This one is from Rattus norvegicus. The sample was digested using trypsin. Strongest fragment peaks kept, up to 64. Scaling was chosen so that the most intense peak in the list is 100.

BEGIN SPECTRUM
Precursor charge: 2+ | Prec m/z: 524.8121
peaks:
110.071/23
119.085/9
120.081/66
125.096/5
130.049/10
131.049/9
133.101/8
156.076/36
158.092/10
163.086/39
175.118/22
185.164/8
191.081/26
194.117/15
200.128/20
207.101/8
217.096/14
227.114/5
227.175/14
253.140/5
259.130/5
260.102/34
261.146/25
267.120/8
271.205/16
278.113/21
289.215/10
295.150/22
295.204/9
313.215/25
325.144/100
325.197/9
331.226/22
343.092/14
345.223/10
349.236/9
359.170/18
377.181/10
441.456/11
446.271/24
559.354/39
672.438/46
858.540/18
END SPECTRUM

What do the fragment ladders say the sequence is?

The precursor m/z of 524.8121 at charge 2+ translates to a neutral mass of 1047.610 Da.

y ions in order from the C-terminus, measured from water plus a proton (19.018):
y1 175.118: +156.100 = R
y3 345.223: +170.105 = perhaps A + V, or G + L/I (order unknown)
y4 446.271: +101.048 = T
y5 559.354: +113.083 = L/I
y6 672.438: +113.084 = L/I
y8 858.540: +186.102 = perhaps S + V (order unknown)
Subtracting the last y ion from MH+: 190.08 = F with the terminal +43.01

b series, reading in from the N-terminus, initial value a proton (1.007):
b1 191.081: +190.074 = F with the terminal +43.01
b2 278.113: +87.032 = S
b3 377.181: +99.068 = V

Result: [Carbamyl]-FSVLLT{170.105}R, incomplete where a mass is shown. L stands for leucine or isoleucine, which have the same mass.

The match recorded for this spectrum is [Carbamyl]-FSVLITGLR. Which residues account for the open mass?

170.105: GL, 170.106 by calculation
Total: 1047.608 Da calculated, 1047.610 Da from the precursor.

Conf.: probable
Fragment assignments: 120.08 is imm(F); 158.09 is y1-NH3; 163.09 is a1; 175.12 is y1; 191.08 is b1; 227.18 is int. LI; 260.10 is b2-H2O; 278.11 is b2; 345.22 is y3; 359.17 is b3-H2O; 377.18 is b3; 446.27 is y4; 559.35 is y5; 672.44 is y6; 858.54 is y8